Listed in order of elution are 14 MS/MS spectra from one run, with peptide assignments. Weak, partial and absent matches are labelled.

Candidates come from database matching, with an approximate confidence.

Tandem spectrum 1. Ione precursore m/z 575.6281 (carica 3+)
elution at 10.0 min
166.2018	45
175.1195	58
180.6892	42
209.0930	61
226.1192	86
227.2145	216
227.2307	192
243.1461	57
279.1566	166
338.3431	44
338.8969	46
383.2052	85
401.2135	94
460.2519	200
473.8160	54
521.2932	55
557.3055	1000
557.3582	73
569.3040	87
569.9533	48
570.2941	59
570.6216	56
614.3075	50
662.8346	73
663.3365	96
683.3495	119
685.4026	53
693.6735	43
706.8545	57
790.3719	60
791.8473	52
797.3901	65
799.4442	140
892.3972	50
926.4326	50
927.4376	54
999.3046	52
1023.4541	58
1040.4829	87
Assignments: 175.1195: y1; 460.2519: y4; 557.3055: y5; 279.1566: y5(2+); 685.4026: y6; 799.4442: y7; 614.3075: y11(2+); 662.8346: y12(2+); 401.2135: b4; 569.3040: b6; 683.3495: b7; 797.3901: b8; 926.4326: b9; 1040.4829: b10; 790.3719: y15-NH3(2+); 383.2052: b4-H2O; 1023.4541: b10-NH3; 569.9533: p-NH3(3+); 243.1461: int. NK; 663.3365: y12(2+) iso1; 927.4376: b9 iso1
ID: KGQSPANNENKPPTSR, probability 0.99
Chemical formula: C70H117N25O26
Cleavage: one end was not made by the enzyme
Order not fixed by the main ion series: K1-S4, P13-S15

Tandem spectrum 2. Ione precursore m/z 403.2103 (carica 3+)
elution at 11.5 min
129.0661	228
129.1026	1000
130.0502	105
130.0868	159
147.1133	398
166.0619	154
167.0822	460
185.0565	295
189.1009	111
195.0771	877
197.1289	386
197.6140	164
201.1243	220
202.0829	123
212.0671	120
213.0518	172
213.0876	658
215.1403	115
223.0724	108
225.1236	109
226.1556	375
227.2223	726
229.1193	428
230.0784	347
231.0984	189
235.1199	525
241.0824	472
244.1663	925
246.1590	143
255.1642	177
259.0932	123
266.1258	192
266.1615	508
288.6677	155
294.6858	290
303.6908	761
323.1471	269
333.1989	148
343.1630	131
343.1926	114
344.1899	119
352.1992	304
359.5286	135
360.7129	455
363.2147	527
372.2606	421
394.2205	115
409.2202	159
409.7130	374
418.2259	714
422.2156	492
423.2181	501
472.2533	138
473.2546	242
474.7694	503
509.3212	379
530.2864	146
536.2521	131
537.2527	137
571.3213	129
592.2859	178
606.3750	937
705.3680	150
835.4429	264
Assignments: 147.1133: y1; 244.1663: y2; 372.2606: y3; 509.3212: y4; 255.1642: y4(2+); 606.3750: y5; 303.6908: y5(2+); 360.7129: y6(2+); 835.4429: y7; 418.2259: y7(2+); 474.7694: y8(2+); 259.0932: b2; 129.1026: y1-H2O; 130.0868: y1-NH3; 226.1556: y2-H2O; 352.1992: y6-NH3(2+); 409.2202: y7-H2O(2+); 409.7130: y7-NH3(2+); 530.2864: y9-H2O(2+); 241.0824: b2-H2O; 231.0984: a2; 343.1630: int. LDN; 363.2147: int. PHK
ID: EELDNPHKPK picked at isotope +1, probability 0.99
Chemical formula: C52H83N15O18
Order not fixed by the main ion series: none

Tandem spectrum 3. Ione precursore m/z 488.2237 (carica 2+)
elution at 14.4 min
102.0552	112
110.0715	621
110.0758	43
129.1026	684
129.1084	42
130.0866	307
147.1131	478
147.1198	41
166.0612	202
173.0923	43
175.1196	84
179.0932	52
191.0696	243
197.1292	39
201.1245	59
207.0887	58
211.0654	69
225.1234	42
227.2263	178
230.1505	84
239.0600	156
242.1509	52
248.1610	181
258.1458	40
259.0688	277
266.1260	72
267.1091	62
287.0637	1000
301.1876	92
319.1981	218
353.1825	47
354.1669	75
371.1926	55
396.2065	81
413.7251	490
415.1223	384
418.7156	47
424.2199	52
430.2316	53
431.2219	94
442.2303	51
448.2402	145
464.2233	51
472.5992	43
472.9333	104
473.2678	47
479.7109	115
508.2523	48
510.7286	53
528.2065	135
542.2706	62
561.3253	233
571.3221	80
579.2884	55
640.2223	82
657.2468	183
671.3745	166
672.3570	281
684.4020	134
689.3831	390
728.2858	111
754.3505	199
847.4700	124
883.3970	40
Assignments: 147.1131: y1; 248.1610: y2; 319.1981: y3; 448.2402: y4; 561.3253: y5; 689.3831: y6; 413.7251: y7(2+); 287.0637: b2; 415.1223: b3; 528.2065: b4; 657.2468: b5; 728.2858: b6; 129.1026: y1-H2O; 130.0866: y1-NH3; 230.1505: y2-H2O; 301.1876: y3-H2O; 430.2316: y4-H2O; 671.3745: y6-H2O; 672.3570: y6-NH3; 640.2223: b5-NH3; 259.0688: a2; 479.7109: p-NH3(2+); 173.0923: int. AT; 242.1509: int. QL; 266.1260: int. HQ; 353.1825: int. QLE-H2O; 371.1926: int. QLE; 442.2303: int. QLEA; 508.2523: int. HQLE; 102.0552: immonium E; 110.0715: immonium H
ID: C[+45.9877]HQLEATK, probability 0.90

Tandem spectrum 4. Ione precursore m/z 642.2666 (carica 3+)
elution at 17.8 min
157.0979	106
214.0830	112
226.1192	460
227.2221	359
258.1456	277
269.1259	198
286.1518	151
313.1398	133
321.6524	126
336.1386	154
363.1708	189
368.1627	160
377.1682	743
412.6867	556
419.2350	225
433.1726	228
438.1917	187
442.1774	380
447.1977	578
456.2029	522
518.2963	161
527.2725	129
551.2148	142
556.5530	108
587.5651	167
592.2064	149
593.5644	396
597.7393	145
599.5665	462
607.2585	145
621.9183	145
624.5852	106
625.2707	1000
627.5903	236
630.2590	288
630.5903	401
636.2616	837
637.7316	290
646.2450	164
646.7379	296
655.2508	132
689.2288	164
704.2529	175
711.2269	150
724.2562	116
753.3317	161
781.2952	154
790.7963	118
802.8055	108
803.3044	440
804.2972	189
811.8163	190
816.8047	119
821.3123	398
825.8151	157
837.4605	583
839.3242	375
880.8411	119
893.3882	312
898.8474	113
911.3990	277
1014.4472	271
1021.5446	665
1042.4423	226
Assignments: 518.2963: y5; 336.1386: y6(2+); 442.1774: y8(2+); 551.2148: y10(2+); 286.1518: b2; 625.2707: b5; 313.1398: b5(2+); 753.3317: b6; 377.1682: b6(2+); 412.6867: b7(2+); 911.3990: b8; 456.2029: b8(2+); 1042.4423: b9; 704.2529: b12(2+); 825.8151: b15(2+); 258.1456: y2-NH3; 433.1726: y8-H2O(2+); 811.8163: y15-NH3(2+); 269.1259: b2-NH3; 607.2585: b5-H2O; 368.1627: b6-H2O(2+); 893.3882: b8-H2O; 447.1977: b8-H2O(2+); 781.2952: b14-H2O(2+); 816.8047: b15-H2O(2+); 880.8411: b16-H2O(2+); 1014.4472: a9; 636.2616: p-H2O(3+)
ID: ERHSDQASMPDDTAAQK plus a calcium ion in place of two protons (+37.947 Da), site not determined, probability 0.90

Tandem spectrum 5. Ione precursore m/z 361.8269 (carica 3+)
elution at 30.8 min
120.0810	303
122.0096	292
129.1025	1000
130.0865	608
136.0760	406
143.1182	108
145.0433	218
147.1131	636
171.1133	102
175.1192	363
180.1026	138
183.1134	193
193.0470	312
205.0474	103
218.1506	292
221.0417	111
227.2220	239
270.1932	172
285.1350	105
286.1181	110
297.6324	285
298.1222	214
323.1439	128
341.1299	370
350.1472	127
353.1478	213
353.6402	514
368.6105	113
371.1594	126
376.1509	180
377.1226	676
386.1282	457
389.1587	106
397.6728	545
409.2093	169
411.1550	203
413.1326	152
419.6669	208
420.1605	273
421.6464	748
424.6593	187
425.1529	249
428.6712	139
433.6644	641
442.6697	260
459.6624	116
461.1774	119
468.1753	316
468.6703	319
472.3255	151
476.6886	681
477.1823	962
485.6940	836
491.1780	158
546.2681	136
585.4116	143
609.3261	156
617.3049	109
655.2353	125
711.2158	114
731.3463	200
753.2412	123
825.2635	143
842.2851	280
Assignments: 147.1131: y1; 218.1506: y2; 371.1594: y6(2+); 428.6712: y7(2+); 286.1181: y7(3+); 485.6940: y8(2+); 129.1025: y1-H2O; 130.0865: y1-NH3; 419.6669: y7-H2O(2+); 420.1605: y7-NH3(2+); 476.6886: y8-H2O(2+); 477.1823: y8-NH3(2+)
ID: LNDELQDAK plus a calcium ion in place of two protons (+37.947 Da), site not determined, probability 0.90

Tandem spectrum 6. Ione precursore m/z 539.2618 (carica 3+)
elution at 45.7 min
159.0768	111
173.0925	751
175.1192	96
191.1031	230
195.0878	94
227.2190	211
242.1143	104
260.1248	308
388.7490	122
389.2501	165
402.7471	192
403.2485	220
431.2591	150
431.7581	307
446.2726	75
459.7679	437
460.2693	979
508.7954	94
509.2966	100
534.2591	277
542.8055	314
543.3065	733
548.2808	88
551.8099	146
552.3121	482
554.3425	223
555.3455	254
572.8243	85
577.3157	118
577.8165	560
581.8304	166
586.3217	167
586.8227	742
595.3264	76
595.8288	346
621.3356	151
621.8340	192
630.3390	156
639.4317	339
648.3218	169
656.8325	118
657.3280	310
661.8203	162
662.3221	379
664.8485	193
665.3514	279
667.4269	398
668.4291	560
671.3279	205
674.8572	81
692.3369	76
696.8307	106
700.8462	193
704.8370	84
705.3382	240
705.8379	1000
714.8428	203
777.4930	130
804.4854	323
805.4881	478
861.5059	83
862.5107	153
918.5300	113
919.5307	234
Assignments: 191.1031: y2; 554.3425: b5; 667.4269: b6; 804.4854: b7; 402.7471: b7(2+); 861.5059: b8; 431.2591: b8(2+); 918.5300: b9; 459.7679: b9(2+); 551.8099: b11(2+); 595.3264: b12(2+); 173.0925: y2-H2O; 260.1248: y3-H2O; 542.8055: b11-H2O(2+); 586.3217: b12-H2O(2+); 639.4317: a6; 242.1143: int. GPS
ID: RVLGQLHGGPSSC[+45.9877]SAT, probability 0.90

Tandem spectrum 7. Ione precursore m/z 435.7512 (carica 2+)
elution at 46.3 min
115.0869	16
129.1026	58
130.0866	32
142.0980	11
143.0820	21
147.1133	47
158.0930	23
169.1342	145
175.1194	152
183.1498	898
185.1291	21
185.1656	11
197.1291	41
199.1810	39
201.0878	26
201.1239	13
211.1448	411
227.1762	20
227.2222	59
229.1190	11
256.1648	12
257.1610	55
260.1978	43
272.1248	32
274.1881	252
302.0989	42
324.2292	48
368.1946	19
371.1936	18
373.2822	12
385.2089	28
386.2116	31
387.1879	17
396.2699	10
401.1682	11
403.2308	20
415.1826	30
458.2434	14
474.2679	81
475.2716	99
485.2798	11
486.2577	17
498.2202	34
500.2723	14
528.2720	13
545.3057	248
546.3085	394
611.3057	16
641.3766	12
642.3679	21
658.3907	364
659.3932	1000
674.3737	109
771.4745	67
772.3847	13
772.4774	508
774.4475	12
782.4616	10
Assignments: 147.1133: y1; 260.1978: y2; 373.2822: y3; 674.3737: y6; 197.1291: b2; 498.2202: b5; 611.3057: b6; 129.1026: y1-H2O; 130.0866: y1-NH3; 169.1342: a2
ID: PVGEDILK, probability 0.30 / anything else, probability 0.70

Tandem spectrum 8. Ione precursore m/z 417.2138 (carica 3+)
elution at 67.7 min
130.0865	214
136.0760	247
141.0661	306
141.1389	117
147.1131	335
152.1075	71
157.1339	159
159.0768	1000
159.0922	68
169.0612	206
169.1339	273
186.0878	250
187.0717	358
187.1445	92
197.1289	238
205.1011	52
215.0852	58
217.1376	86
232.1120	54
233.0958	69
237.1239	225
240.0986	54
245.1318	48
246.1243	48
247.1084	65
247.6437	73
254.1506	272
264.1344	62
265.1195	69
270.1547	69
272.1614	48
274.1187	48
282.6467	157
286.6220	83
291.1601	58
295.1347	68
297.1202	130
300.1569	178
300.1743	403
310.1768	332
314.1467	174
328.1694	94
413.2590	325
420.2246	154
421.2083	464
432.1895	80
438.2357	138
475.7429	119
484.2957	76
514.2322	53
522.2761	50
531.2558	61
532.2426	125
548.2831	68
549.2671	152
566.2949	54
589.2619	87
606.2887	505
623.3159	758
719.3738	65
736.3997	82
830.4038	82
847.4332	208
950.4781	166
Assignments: 147.1131: y1; 310.1768: y2; 438.2357: y3; 566.2949: y4; 623.3159: y5; 736.3997: y6; 950.4781: y8; 475.7429: y8(2+); 187.0717: b2; 300.1569: b3; 514.2322: b5; 130.0865: y1-NH3; 420.2246: y3-H2O; 421.2083: y3-NH3; 548.2831: y4-H2O; 549.2671: y4-NH3; 606.2887: y5-NH3; 719.3738: y6-NH3; 169.0612: b2-H2O; 159.0768: a2; 272.1614: a3; 169.1339: int. T(-h2o)I-CO; 186.0878: int. GQ; 197.1289: int. T(-h2o)I; 215.0852: int. MT(-h2o); 217.1376: int. IM-CO; 245.1318: int. IM; 254.1506: int. T(-h2o)IG; 314.1467: int. GQQ; 328.1694: int. IMT(-h2o); 136.0760: immonium Y
ID: DAIMT(-h2o)IGQQYK, probability 0.85 / anything else, probability 0.15
Chemical formula: C55H88N14O17S
Order not fixed by the main ion series: D1-A2, M4-T5

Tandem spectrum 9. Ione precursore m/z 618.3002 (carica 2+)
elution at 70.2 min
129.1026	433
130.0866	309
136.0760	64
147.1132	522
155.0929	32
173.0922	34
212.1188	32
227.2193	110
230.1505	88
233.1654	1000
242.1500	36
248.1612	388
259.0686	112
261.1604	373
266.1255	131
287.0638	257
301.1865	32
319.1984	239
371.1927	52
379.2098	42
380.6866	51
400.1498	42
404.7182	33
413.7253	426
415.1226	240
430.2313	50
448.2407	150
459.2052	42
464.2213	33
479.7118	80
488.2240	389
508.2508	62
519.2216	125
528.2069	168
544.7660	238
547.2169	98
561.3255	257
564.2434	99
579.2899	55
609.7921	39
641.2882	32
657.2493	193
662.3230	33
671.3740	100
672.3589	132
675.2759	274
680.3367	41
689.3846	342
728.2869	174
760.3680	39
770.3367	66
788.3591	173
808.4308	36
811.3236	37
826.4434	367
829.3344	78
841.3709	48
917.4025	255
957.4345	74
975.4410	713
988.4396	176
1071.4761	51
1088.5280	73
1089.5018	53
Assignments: 147.1132: y1; 248.1612: y2; 319.1984: y3; 448.2407: y4; 561.3255: y5; 689.3846: y6; 826.4434: y7; 413.7253: y7(2+); 975.4410: y8; 488.2240: y8(2+); 1088.5280: y9; 544.7660: y9(2+); 261.1604: b2; 547.2169: b4; 675.2759: b5; 788.3591: b6; 917.4025: b7; 459.2052: b7(2+); 988.4396: b8; 129.1026: y1-H2O; 130.0866: y1-NH3; 230.1505: y2-H2O; 301.1865: y3-H2O; 430.2313: y4-H2O; 671.3740: y6-H2O; 672.3589: y6-NH3; 808.4308: y7-H2O; 404.7182: y7-H2O(2+); 957.4345: y8-H2O; 479.7118: y8-NH3(2+); 1071.4761: b9-H2O; 233.1654: a2; 519.2216: a4; 760.3680: a6; 609.7921: p-NH3(2+); 173.0922: int. AT; 242.1500: int. QL; 259.0686: int. C[+45.9877]H-CO; 266.1255: int. HQ; 287.0638: int. C[+45.9877]H; 371.1927: int. QLE; 379.2098: int. HQL; 400.1498: int. LC[+45.9877]H; 415.1226: int. C[+45.9877]HQ; 508.2508: int. HQLE; 528.2069: int. LC[+45.9877]HQ
ID: FLC[+45.9877]HQLEATK, probability 0.90

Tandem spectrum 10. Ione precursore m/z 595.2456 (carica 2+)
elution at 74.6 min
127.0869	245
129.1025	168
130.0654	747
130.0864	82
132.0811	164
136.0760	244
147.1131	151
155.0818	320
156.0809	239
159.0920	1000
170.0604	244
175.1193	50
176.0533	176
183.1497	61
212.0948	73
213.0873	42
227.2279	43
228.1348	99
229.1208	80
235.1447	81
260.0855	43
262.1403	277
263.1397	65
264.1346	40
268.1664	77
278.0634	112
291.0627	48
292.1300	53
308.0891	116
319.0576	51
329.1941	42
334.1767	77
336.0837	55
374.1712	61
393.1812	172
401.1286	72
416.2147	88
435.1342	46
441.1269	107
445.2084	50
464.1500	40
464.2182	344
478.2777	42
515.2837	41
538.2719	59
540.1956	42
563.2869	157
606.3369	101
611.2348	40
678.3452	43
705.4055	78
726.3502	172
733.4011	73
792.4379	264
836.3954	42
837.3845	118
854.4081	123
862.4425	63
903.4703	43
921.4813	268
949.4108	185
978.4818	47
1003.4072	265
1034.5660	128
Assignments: 147.1131: y1; 262.1403: y2; 393.1812: y3; 464.2182: y4; 563.2869: y5; 726.3502: y6; 854.4081: y7; 1003.4072: y8; 336.0837: b2; 129.1025: y1-H2O; 130.0864: y1-NH3; 836.3954: y7-H2O; 837.3845: y7-NH3; 308.0891: a2; 334.1767: int. YVA; 441.1269: int. C[+45.9877]QY; 540.1956: int. C[+45.9877]QYV; 136.0760: immonium Y; 159.0920: immonium W
ID: WC[+45.9877]QYVAMDK, probability 0.90

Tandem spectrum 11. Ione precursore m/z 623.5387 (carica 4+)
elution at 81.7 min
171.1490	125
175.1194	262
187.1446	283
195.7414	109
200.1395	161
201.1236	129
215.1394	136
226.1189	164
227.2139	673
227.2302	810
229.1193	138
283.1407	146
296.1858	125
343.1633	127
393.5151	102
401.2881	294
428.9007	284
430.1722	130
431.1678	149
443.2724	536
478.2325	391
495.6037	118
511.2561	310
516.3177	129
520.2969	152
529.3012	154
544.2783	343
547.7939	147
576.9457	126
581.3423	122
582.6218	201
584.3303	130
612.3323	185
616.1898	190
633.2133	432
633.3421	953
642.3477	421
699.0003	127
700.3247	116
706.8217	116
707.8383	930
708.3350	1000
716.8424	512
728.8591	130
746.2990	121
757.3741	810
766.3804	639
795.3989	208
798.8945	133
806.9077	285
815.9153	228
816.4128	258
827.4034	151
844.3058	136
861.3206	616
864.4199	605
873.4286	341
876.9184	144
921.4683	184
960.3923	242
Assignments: 175.1194: y1; 401.2881: y3; 516.3177: y4; 443.2724: y7(2+); 529.3012: y9(2+); 642.3477: y11(2+); 716.8424: y12(2+); 478.2325: y12(3+); 766.3804: y13(2+); 511.2561: y13(3+); 815.9153: y14(2+); 544.2783: y14(3+); 873.4286: y15(2+); 582.6218: y15(3+); 226.1189: b3; 283.1407: b4; 633.2133: b7; 746.2990: b8; 861.3206: b9; 960.3923: b10; 520.2969: y9-H2O(2+); 633.3421: y11-H2O(2+); 707.8383: y12-H2O(2+); 708.3350: y12-NH3(2+); 757.3741: y13-H2O(2+); 806.9077: y14-H2O(2+); 864.4199: y15-H2O(2+); 616.1898: b7-NH3; 844.3058: b9-NH3; 201.1236: int. ID-CO; 229.1193: int. ID; 343.1633: int. NID; 816.4128: y14(2+) iso1
ID: GVS[-18.0106]GSC[+45.9877]NIDVVC[+45.9877]PEGDGRRDIIR, probability 0.20 / GVSGS[-18.0106]C[+45.9877]NIDVVC[+45.9877]PEGDGRRDIIR, probability 0.15 / anything else, probability 0.65

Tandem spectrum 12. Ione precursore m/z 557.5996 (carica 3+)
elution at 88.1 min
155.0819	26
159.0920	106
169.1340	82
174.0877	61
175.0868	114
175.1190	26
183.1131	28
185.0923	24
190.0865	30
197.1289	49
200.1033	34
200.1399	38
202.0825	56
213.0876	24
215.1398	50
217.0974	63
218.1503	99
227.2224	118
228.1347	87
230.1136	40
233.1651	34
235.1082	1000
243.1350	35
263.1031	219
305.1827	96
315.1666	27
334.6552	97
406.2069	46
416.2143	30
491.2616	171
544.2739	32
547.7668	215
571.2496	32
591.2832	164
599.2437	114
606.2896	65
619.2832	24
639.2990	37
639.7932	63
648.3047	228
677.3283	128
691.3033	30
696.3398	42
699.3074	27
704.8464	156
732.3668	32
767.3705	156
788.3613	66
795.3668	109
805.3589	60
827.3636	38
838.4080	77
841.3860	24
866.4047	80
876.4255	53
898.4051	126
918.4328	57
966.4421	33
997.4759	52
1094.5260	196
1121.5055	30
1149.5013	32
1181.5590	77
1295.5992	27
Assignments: no assignments
ID: no reliable match

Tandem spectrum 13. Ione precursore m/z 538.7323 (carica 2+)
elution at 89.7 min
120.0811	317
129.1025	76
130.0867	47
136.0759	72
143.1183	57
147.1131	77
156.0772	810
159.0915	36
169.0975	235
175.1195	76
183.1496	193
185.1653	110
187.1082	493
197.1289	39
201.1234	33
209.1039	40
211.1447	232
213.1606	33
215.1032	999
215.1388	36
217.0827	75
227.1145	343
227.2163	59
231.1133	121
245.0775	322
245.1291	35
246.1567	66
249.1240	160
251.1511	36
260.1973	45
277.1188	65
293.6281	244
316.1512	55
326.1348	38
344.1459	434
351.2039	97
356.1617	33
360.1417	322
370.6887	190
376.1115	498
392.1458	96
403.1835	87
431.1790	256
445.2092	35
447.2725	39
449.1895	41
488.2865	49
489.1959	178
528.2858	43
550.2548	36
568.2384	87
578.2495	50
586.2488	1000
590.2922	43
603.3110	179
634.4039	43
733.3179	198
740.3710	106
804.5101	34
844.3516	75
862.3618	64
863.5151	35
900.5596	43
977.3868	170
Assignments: 156.0772: y1; 227.1145: y2; 376.1115: y3; 489.1959: y4; 586.2488: y5; 293.6281: y5(2+); 733.3179: y6; 862.3618: y7; 977.3868: y8; 215.1032: b2; 344.1459: b3; 209.1039: y2-H2O; 844.3516: y7-H2O; 326.1348: b3-H2O; 187.1082: a2; 316.1512: a3; 183.1496: int. PL-CO; 211.1447: int. PL; 217.0827: int. DE-CO; 245.0775: int. DE; 245.1291: int. FP; 249.1240: int. EF-CO; 277.1188: int. EF; 360.1417: int. PLC[+45.9877]; 392.1458: int. DEF; 431.1790: int. PLC[+45.9877]A; 120.0811: immonium F
ID: VDEFPLC[+45.9877]AH, probability 0.90

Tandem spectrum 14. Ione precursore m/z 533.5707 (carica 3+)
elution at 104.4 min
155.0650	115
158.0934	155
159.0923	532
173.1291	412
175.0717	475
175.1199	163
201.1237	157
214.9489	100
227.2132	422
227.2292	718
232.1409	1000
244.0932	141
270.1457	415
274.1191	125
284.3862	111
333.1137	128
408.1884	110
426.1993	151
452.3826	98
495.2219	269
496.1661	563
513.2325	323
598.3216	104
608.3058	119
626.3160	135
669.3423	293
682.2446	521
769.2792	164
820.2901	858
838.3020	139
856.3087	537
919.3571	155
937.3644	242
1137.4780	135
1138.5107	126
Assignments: 175.1199: y1; 232.1409: y2; 496.1661: y4; 682.2446: y5; 769.2792: y6; 856.3087: y7; 175.0717: b2; 158.0934: y1-NH3; 333.1137: y5-NH3(2+); 838.3020: y7-H2O; 937.3644: y8-H2O; 1137.4780: y10-H2O; 244.0932: b3-H2O; 426.1993: b5-H2O; 513.2325: b6-H2O; 626.3160: b7-H2O; 173.1291: int. LS-CO; 201.1237: int. LS; 270.1457: int. SS[-18.0106]L; 274.1191: int. SW; 159.0923: immonium W
ID: SSSS[-18.0106]LSIVSSWC[+45.9877]DGR, probability 0.15 / SSS[-18.0106]SLSIVSSWC[+45.9877]DGR, probability 0.10 / anything else, probability 0.75

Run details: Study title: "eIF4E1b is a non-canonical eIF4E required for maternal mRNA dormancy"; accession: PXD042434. Biological source: Danio rerio. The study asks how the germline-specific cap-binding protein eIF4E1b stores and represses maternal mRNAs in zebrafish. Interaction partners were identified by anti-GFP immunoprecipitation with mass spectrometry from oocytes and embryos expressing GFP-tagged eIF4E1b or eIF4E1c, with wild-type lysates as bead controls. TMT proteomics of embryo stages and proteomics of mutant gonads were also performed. Enzyme used for proteolysis: trypsin. The fragmentation method was HCD.